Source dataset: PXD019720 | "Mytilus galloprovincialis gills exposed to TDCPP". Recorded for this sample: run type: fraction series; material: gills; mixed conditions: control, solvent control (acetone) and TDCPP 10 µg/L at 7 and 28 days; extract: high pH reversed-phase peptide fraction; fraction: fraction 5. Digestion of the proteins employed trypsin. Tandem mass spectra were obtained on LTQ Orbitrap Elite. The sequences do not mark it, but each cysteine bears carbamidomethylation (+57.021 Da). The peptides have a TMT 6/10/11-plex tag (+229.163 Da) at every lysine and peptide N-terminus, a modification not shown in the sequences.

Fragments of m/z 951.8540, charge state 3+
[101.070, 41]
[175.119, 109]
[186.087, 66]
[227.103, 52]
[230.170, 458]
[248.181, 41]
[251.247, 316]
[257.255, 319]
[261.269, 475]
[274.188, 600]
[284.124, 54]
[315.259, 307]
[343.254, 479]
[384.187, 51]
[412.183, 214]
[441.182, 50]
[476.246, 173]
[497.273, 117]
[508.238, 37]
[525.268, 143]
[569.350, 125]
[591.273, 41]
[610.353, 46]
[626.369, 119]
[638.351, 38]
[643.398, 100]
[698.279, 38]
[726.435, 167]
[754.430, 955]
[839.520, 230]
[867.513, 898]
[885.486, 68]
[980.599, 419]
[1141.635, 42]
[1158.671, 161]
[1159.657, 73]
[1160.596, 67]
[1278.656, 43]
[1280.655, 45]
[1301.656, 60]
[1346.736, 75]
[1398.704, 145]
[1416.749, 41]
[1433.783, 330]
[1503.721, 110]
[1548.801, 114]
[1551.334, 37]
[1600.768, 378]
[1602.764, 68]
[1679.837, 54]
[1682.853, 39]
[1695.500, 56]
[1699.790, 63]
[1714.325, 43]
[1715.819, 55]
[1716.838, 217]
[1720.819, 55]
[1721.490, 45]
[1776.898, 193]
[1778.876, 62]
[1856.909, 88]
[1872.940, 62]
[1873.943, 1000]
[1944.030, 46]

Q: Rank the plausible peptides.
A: LPEGQLIPPMDSSTPIKDSDVR
Certainty: 99%

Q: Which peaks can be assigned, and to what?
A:
175.119,y1
274.188,y2
476.246,y4
591.273,y5
1158.671,y8
1346.736,y10
1433.783,y11
1548.801,y12
1679.837,y13
1776.898,y14
1873.943,y15
343.254,b1
569.350,b3
626.369,b4
754.430,b5
867.513,b6
980.599,b7
1141.635,y8-NH3
1416.749,y11-NH3
1856.909,y15-NH3
315.259,a1
726.435,a5
839.520,a6
186.087,internal GQ
227.103,internal PE
284.124,internal PEG
412.183,internal PEGQ
441.182,internal PPMD
525.268,internal PEGQL
638.351,internal PEGQLI
885.486,internal PIKDSD
101.070,immonium Q
230.170,tag ion